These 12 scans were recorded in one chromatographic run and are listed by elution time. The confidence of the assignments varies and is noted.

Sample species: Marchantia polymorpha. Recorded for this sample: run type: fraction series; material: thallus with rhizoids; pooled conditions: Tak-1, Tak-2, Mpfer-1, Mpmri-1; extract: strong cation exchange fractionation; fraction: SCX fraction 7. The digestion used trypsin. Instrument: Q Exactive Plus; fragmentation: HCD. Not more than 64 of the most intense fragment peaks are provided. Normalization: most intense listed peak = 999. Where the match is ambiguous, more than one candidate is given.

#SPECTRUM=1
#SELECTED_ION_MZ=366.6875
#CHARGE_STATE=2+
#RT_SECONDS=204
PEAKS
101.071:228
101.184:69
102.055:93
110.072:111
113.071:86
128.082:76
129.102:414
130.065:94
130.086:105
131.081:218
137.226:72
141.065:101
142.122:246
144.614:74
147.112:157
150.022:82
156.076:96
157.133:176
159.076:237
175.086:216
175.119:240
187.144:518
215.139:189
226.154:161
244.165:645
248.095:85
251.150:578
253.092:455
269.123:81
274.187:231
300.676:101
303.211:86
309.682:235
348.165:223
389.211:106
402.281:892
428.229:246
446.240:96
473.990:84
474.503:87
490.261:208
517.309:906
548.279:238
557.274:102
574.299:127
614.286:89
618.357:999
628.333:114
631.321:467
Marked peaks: -
Best hit: none found

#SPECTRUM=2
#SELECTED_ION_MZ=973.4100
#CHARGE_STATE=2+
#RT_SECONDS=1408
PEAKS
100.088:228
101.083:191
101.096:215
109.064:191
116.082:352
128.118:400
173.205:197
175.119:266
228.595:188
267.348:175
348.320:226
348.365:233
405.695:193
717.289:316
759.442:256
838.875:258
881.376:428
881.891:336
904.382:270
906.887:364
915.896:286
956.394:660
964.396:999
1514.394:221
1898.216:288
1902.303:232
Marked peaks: -
Best hit: not identified

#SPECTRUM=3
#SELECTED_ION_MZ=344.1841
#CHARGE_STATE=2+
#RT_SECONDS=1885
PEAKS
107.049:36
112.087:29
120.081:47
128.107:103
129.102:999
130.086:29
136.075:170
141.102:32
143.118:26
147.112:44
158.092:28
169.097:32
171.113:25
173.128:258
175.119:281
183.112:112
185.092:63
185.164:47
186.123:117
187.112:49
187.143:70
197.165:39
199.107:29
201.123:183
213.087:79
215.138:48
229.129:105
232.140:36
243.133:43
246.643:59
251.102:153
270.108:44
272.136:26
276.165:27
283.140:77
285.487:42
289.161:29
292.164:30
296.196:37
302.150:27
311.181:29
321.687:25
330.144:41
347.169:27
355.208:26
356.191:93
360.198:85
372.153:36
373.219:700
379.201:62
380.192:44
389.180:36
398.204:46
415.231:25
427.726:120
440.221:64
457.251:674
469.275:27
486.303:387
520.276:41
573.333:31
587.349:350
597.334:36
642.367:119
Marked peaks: -
Best hit: unassigned

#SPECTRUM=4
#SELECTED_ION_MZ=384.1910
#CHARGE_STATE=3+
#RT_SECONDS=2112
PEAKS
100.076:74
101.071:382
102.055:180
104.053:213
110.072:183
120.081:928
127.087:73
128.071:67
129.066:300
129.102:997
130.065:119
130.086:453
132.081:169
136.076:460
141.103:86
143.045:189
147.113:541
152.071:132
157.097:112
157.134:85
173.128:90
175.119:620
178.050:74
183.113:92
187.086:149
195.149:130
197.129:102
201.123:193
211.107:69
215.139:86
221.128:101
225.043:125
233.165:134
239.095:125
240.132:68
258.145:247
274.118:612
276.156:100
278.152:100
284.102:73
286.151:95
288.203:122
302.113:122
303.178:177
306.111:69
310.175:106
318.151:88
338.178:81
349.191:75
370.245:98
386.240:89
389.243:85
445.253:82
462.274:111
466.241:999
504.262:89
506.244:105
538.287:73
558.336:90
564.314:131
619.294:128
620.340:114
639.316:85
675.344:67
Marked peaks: -
Best hit: unknown

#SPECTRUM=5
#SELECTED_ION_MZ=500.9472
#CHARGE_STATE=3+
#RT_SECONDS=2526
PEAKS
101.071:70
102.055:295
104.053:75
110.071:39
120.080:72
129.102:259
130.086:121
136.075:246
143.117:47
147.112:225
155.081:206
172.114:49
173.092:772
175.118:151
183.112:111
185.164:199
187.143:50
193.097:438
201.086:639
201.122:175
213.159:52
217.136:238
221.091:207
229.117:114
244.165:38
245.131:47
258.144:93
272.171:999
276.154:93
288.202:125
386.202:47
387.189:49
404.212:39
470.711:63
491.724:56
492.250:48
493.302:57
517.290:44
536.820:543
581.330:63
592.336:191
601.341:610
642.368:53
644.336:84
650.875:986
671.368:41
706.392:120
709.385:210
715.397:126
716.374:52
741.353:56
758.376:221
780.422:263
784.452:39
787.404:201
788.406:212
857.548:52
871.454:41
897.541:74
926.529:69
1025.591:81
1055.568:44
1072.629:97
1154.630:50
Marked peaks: -
Best hit: unassigned

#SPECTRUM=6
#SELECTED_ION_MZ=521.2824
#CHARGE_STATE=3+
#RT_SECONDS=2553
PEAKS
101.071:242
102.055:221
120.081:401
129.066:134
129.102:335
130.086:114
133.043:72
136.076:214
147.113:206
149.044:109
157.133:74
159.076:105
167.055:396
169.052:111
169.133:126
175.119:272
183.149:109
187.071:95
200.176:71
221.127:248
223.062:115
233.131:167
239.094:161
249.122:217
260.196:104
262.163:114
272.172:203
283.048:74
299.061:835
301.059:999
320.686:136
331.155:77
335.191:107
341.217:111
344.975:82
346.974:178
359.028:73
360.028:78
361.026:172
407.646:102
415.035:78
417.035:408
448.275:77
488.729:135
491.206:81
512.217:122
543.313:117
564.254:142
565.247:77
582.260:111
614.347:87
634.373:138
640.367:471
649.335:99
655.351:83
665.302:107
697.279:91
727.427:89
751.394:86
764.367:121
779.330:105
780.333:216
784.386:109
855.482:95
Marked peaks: -
Best hit: no peptide assigned

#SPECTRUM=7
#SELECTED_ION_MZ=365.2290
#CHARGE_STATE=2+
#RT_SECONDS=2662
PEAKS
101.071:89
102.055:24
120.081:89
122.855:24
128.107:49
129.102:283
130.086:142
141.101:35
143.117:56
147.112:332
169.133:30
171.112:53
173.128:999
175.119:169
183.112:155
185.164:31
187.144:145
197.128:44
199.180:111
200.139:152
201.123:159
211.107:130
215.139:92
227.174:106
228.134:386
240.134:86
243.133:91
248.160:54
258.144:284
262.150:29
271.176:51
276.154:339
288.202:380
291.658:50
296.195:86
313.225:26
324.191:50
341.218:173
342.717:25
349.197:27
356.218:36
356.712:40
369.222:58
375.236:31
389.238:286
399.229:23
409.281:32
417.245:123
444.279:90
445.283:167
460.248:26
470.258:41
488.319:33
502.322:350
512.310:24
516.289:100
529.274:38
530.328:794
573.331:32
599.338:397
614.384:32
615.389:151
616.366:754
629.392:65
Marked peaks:
147.11,y1+
276.15,y2+
389.24,y3+
616.37,y6+
227.17,b2+
341.22,b4+
129.10,y1-H2O+
130.09,y1-NH3+
258.14,y2-H2O+
599.34,y6-NH3+
199.18,a2+
313.23,a4+
356.22,p-H2O++
356.71,p-NH3++
228.13,int(IGG)
102.06,immonium E
Best hit: IIGGLEK
Confidence: 60%
Could also be: nothing close

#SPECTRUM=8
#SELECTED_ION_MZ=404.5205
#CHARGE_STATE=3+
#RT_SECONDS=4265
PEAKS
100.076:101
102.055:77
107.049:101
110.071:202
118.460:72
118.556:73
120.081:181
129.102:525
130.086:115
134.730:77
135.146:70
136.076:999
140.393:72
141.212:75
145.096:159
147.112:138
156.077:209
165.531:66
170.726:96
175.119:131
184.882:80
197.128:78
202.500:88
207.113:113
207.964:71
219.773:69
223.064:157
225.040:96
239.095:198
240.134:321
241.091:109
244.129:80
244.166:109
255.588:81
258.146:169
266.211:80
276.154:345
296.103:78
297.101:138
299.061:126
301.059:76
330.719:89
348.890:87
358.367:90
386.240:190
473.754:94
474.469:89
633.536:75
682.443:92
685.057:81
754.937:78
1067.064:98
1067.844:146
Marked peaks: -
Best hit: not identified

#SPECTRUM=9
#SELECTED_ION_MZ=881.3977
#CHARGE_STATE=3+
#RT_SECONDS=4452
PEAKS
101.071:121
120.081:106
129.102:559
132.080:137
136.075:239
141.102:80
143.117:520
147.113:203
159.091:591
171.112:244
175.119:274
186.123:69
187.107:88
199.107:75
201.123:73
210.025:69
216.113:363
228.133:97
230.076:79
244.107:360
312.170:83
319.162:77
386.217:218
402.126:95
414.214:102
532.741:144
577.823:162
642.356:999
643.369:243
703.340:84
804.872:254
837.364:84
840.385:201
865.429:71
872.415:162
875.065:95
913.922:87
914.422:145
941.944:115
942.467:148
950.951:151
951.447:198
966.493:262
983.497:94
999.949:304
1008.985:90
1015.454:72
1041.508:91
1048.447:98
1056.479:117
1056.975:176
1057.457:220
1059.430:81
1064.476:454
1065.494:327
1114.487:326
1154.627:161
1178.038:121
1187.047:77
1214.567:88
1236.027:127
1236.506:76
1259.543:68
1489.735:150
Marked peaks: -
Best hit: no reliable match

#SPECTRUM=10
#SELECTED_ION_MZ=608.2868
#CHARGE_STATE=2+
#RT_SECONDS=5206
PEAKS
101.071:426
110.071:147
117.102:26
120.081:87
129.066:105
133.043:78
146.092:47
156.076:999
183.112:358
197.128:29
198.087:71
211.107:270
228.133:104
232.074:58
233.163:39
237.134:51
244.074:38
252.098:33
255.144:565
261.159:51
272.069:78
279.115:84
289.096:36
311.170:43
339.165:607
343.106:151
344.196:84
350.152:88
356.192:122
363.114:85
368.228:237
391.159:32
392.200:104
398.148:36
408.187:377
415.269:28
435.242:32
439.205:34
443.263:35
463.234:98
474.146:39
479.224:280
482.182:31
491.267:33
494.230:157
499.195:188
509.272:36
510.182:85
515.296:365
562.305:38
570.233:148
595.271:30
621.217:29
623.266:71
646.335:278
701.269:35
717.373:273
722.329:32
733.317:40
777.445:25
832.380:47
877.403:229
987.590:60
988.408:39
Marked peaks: -
Best hit: unassigned

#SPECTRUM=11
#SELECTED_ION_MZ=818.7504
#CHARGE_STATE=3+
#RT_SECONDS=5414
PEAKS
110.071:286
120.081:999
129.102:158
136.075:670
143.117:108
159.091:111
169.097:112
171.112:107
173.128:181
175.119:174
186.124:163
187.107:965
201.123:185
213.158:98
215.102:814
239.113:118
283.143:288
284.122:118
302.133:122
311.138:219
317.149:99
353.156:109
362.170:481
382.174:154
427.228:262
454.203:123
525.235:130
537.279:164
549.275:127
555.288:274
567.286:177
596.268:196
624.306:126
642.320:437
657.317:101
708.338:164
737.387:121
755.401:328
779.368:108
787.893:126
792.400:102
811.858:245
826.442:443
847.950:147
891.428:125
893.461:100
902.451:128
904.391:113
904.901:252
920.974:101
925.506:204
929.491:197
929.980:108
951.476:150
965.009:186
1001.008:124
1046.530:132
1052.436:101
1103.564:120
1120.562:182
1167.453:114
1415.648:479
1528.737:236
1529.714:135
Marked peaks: -
Best hit: unassigned

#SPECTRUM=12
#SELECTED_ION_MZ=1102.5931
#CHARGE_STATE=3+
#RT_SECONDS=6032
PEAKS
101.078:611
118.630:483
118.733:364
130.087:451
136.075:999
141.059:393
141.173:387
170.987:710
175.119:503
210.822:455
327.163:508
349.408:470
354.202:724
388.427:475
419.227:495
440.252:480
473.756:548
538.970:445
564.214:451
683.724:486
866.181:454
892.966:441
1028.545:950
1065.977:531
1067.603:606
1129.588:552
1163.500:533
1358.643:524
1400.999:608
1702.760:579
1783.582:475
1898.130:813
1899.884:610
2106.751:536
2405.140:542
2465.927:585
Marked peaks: -
Best hit: no reliable match